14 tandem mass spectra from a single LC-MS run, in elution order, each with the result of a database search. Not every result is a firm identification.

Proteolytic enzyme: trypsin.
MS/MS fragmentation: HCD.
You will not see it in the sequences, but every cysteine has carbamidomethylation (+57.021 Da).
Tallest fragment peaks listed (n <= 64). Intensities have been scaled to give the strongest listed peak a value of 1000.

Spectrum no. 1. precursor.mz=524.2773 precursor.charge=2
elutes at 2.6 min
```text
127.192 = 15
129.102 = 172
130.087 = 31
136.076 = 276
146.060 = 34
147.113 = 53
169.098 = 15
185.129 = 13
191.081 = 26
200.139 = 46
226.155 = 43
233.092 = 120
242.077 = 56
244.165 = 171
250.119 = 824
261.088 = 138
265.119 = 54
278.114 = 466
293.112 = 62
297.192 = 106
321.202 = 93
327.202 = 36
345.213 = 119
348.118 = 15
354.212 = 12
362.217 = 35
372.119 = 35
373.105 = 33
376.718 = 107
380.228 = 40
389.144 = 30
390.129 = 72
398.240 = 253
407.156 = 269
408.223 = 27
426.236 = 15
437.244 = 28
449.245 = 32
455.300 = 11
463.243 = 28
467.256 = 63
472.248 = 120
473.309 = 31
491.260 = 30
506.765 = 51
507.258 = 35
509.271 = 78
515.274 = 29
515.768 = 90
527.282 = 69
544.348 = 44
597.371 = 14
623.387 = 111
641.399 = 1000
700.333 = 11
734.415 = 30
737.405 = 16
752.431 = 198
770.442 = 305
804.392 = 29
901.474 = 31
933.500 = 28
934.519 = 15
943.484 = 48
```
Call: NYEPAKTPK
Confidence: high, 99%
Calculated mass: 1046.5397 Da
Identified fragments:
129.10	y1-H2O
130.09	y1-NH3
136.08	imm. Y
147.11	y1
169.10	int(PA)
200.14	int(AK)
226.16	y2-H2O
244.17	y2
250.12	a2
261.09	b2-NH3
265.12	int(YE-CO)
278.11	b2
293.11	int(YE)
297.19	int(PAK)
321.20	y6^2
327.20	y3-H2O
345.21	y3
376.72	y7-H2O^2
389.14	b3-H2O
390.13	b3-NH3
398.24	int(PAKT)
407.16	b3
426.24	int(EPAK)
455.30	y4-H2O
467.26	y8^2
473.31	y4
515.27	precursor-H2O^2
515.77	precursor-NH3^2
544.35	y5
623.39	y6-H2O
641.40	y6
752.43	y7-H2O
770.44	y7
804.39	b7
933.50	y8

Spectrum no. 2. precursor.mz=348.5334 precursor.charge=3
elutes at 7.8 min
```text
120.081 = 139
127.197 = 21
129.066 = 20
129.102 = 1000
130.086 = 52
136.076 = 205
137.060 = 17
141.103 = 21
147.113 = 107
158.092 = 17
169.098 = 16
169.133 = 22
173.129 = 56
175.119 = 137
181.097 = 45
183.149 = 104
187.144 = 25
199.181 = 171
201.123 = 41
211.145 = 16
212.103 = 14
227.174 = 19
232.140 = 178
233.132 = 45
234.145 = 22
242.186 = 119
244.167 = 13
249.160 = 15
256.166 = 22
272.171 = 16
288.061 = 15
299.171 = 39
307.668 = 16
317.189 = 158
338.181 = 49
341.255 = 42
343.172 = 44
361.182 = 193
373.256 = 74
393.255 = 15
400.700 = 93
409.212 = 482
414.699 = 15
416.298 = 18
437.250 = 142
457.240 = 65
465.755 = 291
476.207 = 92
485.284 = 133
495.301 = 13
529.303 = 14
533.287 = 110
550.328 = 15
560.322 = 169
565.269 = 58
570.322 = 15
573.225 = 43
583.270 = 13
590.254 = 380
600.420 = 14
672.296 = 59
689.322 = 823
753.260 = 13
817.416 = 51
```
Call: LLKVNDEGR
Confidence: high, 99%
Calculated mass: 1042.5771 Da
Identified fragments:
158.09	y1-NH3
169.13	b3-H2O^2
175.12	y1
181.10	y3^2
199.18	a2
227.17	b2
232.14	y2
242.19	int(LK)
341.26	int(LKV)
343.17	y3-H2O
361.18	y3
400.70	y7-NH3^2
409.21	y7^2
457.24	y8-NH3^2
465.76	y8^2
476.21	y4
573.23	y5-NH3
590.25	y5
672.30	y6-NH3
689.32	y6
817.42	y7

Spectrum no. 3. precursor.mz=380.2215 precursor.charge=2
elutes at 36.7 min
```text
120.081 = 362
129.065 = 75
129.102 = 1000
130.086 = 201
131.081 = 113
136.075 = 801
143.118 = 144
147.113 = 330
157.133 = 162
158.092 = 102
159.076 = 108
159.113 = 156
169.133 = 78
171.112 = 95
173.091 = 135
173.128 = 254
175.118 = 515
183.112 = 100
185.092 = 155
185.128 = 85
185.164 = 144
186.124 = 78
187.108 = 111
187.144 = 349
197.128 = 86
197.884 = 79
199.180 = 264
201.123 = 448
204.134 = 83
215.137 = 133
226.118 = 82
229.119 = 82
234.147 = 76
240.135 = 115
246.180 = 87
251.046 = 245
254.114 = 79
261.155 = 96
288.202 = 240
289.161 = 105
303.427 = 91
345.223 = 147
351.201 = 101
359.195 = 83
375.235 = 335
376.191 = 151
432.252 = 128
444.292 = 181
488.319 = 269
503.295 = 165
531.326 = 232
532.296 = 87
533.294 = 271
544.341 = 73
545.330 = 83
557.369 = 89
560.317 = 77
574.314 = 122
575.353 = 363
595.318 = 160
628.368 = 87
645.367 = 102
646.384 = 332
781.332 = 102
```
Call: [Acetyl]-AASISLR
Confidence: very low, 35%
Competing matches: [Acetyl]-AASLSIR (very low, 30%); [Acetyl]-AASLSLR (very low, 30%)
Leucine and isoleucine cannot be told apart here.
Identified fragments (top candidate):
158.09	y1-NH3
175.12	y1
185.09	b2
254.11	b3-H2O
288.20	y2
375.24	y3
488.32	y4
575.35	y5
646.38	y6

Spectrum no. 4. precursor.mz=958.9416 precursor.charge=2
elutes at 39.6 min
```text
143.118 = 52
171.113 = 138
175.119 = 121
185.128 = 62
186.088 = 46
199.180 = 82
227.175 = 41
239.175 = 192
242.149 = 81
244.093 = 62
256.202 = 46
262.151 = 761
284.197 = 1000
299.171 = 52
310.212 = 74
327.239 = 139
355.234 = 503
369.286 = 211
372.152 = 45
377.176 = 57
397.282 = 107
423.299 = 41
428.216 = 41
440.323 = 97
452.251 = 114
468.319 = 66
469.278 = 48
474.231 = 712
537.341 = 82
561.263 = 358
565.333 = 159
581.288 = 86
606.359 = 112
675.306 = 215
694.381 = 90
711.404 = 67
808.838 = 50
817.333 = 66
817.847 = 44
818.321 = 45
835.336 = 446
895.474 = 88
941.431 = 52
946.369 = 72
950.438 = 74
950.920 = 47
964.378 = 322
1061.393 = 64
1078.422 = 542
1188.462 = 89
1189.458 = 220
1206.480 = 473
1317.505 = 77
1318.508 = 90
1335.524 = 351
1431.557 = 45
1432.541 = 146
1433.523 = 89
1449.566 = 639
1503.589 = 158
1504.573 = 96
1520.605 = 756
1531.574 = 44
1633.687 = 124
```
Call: IGIIANEQNECNSPDSR
Confidence: high, 99%
Calculated mass: 1915.8694 Da
Identified fragments:
143.12	a2
171.11	b2
175.12	y1
185.13	int(IA)
186.09	int(AN)
199.18	int(II-CO)
227.18	int(II)
244.09	int(NE)
256.20	a3
262.15	y2
284.20	b3
299.17	int(IAN)
355.23	int(GIIA)
369.29	a4
372.15	int(NEQ)
377.18	y3
397.28	b4
428.22	int(IANE)
440.32	a5
468.32	b5
474.23	y4
561.26	y5
565.33	b6-NH3
675.31	y6
694.38	b7-NH3
711.40	b7
808.84	y14-NH3^2
835.34	y7
946.37	y8-H2O
964.38	y8
1061.39	y9-NH3
1078.42	y9
1188.46	y10-H2O
1189.46	y10-NH3
1206.48	y10
1317.51	y11-H2O
1318.51	y11-NH3
1335.52	y11
1431.56	y12-H2O
1432.54	y12-NH3
1449.57	y12
1503.59	y13-NH3
1520.61	y13
1633.69	y14

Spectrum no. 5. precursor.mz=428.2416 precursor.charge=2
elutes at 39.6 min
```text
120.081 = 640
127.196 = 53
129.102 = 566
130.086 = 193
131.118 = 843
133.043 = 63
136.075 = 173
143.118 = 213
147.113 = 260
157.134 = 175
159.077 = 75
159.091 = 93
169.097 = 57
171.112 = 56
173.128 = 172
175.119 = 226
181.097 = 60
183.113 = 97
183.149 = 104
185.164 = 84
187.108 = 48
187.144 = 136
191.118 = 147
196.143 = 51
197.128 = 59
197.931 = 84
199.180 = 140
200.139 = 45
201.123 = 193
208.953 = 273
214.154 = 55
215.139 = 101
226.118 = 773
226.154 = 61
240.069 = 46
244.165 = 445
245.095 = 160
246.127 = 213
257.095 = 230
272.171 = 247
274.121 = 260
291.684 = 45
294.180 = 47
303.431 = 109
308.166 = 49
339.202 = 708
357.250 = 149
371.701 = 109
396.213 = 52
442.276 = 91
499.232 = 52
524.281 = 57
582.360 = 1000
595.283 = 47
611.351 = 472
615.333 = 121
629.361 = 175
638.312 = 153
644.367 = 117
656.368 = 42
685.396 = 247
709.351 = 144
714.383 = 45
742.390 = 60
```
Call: LCPQIPK
Confidence: high, 98%
Calculated mass: 854.4684 Da
Identified fragments:
129.10	y1-H2O
130.09	y1-NH3
133.04	imm. C(cam)
147.11	y1
226.15	y2-H2O
244.17	y2
246.13	a2
274.12	b2
291.68	y5^2
339.20	int(PQI)
357.25	y3
371.70	y6^2
499.23	b4
582.36	y5
742.39	y6

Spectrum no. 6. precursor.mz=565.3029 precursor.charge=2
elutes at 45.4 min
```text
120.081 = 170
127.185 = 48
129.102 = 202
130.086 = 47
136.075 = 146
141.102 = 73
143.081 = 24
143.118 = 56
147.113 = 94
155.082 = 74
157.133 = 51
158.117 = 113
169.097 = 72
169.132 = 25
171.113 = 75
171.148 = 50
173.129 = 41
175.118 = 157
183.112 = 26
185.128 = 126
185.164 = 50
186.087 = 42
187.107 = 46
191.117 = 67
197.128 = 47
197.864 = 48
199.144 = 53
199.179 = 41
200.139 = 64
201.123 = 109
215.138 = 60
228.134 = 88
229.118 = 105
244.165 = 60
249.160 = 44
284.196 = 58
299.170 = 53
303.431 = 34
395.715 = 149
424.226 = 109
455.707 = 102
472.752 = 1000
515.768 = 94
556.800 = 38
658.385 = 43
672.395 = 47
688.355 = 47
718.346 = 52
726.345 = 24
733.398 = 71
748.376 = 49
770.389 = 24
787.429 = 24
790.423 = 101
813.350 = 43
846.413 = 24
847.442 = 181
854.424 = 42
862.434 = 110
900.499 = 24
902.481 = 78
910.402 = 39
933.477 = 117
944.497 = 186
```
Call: VPAEYANLPR
Confidence: fairly high, 90%
Calculated mass: 1128.5928 Da
Identified fragments:
136.08	imm. Y
169.13	a2
175.12	y1
197.13	b2
515.77	y9^2
733.40	y6
862.43	y7
933.48	y8

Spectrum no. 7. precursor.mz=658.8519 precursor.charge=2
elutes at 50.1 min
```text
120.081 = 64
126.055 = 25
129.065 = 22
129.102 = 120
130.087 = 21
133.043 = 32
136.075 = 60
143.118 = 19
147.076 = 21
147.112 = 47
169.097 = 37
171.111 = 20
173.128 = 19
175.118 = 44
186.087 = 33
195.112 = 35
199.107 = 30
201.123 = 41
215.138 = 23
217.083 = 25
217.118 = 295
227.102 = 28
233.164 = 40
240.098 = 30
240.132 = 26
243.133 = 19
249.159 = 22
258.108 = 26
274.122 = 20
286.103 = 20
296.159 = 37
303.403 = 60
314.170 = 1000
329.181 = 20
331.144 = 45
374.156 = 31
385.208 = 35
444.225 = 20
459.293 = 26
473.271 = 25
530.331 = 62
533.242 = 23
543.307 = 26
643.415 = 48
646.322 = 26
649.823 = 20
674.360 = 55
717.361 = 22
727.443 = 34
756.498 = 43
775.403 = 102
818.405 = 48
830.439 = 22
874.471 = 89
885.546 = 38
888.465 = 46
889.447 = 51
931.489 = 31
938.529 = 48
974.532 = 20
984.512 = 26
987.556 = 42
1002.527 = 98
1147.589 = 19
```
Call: SSEQELIALQAK
Confidence: fairly high, 90%
Calculated mass: 1315.6983 Da
Identified fragments:
129.10	y1-H2O
130.09	y1-NH3
147.08	a2
147.11	y1
201.12	y2-NH3
286.10	b3-H2O
329.18	y3-NH3
459.29	y4
530.33	y5
643.42	y6
756.50	y7
885.55	y8

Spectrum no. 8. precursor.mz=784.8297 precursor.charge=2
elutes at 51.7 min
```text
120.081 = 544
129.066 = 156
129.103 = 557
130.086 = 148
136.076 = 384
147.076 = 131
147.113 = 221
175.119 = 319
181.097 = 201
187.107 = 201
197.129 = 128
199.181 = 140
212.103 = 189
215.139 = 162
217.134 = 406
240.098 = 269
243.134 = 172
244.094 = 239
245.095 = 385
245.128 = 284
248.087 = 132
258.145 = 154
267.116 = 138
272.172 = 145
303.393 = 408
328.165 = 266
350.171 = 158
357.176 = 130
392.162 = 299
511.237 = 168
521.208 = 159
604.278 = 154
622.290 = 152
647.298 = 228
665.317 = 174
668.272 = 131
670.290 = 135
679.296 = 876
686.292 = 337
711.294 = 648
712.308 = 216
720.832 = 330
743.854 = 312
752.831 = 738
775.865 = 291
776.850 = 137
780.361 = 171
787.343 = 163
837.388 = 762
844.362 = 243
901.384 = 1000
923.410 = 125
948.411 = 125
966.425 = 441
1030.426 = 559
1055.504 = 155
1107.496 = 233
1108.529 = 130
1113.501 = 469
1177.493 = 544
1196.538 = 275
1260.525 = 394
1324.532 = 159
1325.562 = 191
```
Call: FPM[Oxidation]FEGGTGGYM[Oxidation]SR
Confidence: high, 99%
Calculated mass: 1567.6436 Da
Identified fragments:
120.08	imm. F
136.08	imm. Y
175.12	y1
217.13	a2
244.09	int(EGG)
245.13	b2
328.17	b3-CH4SO
392.16	b3
521.21	int(PM[Oxidation]FE)
604.28	b5-CH4SO
622.29	y6-CH4SO
668.27	b5
679.30	y13-CH4SO^2
686.29	y6
711.29	y13^2
752.83	precursor-CH4SO^2
780.36	y8-CH4SO
787.34	y7
837.39	y9-CH4SO
844.36	y8
901.38	y9
966.43	y10-CH4SO
1030.43	y10
1113.50	y11-CH4SO
1177.49	y11
1260.53	y12-CH4SO
1324.53	y12

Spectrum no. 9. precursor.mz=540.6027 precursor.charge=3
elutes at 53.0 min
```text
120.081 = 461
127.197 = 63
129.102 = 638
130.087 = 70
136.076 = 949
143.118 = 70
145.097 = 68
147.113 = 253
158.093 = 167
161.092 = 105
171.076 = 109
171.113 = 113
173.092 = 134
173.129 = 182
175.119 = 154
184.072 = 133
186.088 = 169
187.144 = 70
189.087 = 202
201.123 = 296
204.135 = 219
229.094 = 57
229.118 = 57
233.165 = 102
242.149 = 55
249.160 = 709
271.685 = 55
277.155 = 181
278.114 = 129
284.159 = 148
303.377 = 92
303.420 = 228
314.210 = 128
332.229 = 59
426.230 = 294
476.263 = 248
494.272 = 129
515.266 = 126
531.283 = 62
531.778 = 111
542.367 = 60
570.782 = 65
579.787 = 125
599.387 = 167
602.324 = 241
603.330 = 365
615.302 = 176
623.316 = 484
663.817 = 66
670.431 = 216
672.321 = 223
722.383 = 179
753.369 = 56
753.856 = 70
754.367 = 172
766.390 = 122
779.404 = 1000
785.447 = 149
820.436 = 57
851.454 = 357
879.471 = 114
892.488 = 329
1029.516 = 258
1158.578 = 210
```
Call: LYNAEDEDAGPLKGK
Confidence: high, 99%
Calculated mass: 1618.7839 Da
Identified fragments:
129.10	y1-H2O
130.09	y1-NH3
136.08	imm. Y
147.11	y1
204.14	y2
249.16	a2
271.69	y5^2
277.16	b2
332.23	y3
515.27	y10^2
542.37	y5
570.78	y11-H2O^2
579.79	y11^2
599.39	y6
615.30	y12^2
663.82	y13-NH3^2
670.43	y7
672.32	y13^2
753.86	y14^2
785.45	y8
1029.52	y10
1158.58	y11

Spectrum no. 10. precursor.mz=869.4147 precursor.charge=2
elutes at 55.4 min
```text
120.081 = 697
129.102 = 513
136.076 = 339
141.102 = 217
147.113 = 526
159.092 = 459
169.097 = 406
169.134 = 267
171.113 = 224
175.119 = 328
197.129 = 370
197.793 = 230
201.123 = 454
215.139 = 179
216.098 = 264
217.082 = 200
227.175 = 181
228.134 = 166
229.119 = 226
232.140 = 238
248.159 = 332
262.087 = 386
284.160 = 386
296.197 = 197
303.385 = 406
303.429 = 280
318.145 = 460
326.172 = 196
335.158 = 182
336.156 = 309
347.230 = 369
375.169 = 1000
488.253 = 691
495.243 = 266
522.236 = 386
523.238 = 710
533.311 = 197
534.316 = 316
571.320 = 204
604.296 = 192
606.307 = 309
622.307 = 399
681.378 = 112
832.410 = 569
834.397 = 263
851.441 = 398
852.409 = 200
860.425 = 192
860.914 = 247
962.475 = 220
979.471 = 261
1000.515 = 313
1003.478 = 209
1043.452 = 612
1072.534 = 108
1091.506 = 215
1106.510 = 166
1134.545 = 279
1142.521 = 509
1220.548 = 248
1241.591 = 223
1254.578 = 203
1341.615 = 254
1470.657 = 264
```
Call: APVESYEESLEDIEK
Confidence: fairly high, 90%
Calculated mass: 1736.7992 Da
Identified fragments:
129.10	y1-H2O
136.08	imm. Y
141.10	a2
147.11	y1
169.10	b2
962.48	y8
1091.51	y9
1254.58	y10
1341.62	y11
1470.66	y12

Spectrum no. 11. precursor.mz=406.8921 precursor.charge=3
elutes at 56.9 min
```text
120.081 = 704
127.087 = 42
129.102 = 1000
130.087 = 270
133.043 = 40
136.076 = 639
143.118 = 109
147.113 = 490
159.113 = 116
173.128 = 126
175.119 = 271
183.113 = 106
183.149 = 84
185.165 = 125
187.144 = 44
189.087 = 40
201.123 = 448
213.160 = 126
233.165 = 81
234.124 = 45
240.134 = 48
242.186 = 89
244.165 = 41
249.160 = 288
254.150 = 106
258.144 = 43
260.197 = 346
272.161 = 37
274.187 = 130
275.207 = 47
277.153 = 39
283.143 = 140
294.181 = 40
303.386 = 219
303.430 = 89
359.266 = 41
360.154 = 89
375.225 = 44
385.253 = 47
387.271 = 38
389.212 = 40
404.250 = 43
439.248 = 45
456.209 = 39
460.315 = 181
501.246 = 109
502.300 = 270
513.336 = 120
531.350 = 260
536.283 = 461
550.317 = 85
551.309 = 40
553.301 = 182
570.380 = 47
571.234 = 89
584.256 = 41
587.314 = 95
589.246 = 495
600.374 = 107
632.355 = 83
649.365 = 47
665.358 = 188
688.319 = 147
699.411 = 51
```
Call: KEESDVATVLK
Confidence: high, 99%
Calculated mass: 1217.6503 Da
Identified fragments:
129.10	y1-H2O
130.09	y1-NH3
147.11	y1
240.13	b2-H2O
242.19	y2-H2O
254.15	int(VAT-H2O)
258.14	b2
260.20	y2
272.16	int(VAT)
359.27	y3
456.21	b4-H2O
460.32	y4
513.34	y5-H2O
531.35	y5
571.23	b5-H2O
589.25	b5
688.32	b6

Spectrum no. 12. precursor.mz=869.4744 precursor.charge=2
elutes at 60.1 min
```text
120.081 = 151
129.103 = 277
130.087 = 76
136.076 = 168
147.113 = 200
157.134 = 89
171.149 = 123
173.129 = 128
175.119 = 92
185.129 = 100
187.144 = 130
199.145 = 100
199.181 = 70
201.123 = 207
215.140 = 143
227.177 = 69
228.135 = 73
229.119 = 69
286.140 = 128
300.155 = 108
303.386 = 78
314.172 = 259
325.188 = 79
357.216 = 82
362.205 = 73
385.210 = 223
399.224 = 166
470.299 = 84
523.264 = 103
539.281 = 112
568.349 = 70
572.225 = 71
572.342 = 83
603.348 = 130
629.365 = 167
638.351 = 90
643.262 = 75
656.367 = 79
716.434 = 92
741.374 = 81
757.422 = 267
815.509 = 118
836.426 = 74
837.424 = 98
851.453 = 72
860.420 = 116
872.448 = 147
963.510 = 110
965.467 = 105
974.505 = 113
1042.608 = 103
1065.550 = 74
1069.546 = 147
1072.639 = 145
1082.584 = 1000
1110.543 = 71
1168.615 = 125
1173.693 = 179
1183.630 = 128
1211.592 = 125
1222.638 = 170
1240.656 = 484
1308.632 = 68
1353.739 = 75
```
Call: VVDALGTPIDGAGPINTK
Confidence: high, 99%
Calculated mass: 1736.9309 Da
Identified fragments:
129.10	y1-H2O
130.09	y1-NH3
147.11	y1
157.13	int(AL-CO)
171.15	a2
185.13	int(AL)
199.15	b2
201.12	int(ID-CO)
228.14	int(IN)
229.12	int(ID)
286.14	int(VDA)
300.16	int(DAL)
314.17	b3
325.19	int(PIN)
357.22	a4
362.21	y3
385.21	b4
399.22	int(VDAL)
572.34	y5
629.37	y6
638.35	b7-H2O
656.37	b7
757.42	y8
872.45	y9
963.51	b10-H2O
1065.55	y11-NH3
1082.58	y11
1183.63	y12
1222.64	y13-H2O
1240.66	y13
1353.74	y14

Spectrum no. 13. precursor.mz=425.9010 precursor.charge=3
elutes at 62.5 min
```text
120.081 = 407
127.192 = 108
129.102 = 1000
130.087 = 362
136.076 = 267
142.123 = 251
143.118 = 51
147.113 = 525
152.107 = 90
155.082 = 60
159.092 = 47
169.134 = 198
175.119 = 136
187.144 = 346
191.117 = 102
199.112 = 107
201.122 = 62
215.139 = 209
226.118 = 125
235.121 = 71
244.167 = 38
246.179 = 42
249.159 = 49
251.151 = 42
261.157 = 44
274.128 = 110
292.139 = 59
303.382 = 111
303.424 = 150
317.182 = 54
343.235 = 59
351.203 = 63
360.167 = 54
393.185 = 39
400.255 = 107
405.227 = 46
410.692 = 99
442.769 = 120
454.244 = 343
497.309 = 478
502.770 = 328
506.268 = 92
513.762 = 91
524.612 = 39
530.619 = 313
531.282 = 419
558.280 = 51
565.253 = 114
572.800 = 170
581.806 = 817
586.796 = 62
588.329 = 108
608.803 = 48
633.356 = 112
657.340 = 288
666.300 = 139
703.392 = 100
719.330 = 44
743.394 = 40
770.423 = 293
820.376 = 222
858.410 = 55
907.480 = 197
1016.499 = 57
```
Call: LTGPHLCPGPVK
Confidence: high, 99%
Calculated mass: 1274.6805 Da
Identified fragments:
129.10	y1-H2O
130.09	y1-NH3
147.11	y1
155.08	int(GP)
187.14	a2
215.14	b2
235.12	int(PH)
244.17	a3
246.18	y2
249.16	y5^2
251.15	int(HL)
292.14	int(GPH)
343.24	y3
351.20	b4-H2O
393.19	int(TGPH)
400.26	y4
405.23	int(GPHL)
454.24	y8^2
497.31	y5
502.77	y9^2
506.27	b5
531.28	y10^2
572.80	y11-H2O^2
581.81	y11^2
657.34	y6
770.42	y7
907.48	y8

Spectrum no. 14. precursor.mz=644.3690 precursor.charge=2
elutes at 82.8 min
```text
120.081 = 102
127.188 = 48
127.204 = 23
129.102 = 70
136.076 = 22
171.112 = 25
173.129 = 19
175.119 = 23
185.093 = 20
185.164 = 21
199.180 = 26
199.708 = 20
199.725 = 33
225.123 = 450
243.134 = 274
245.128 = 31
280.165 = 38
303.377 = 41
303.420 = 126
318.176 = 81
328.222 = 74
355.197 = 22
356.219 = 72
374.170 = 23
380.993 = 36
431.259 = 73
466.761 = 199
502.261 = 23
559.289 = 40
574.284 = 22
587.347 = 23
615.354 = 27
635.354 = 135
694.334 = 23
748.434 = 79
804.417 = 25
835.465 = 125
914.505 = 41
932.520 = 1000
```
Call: [Acetyl]-SLIPSLGFIGGGK
Confidence: high, 99%
Calculated mass: 1286.7234 Da
Identified fragments:
120.08	imm. F
129.10	y1-H2O
171.11	int(LG)
185.09	int(PS)
225.12	b2-H2O
243.13	b2
318.18	y4
328.22	a3
355.20	int(PSLG)
356.22	b3
431.26	y5
466.76	y10^2
635.35	y7
748.43	y8
835.47	y9
914.51	y10-H2O
932.52	y10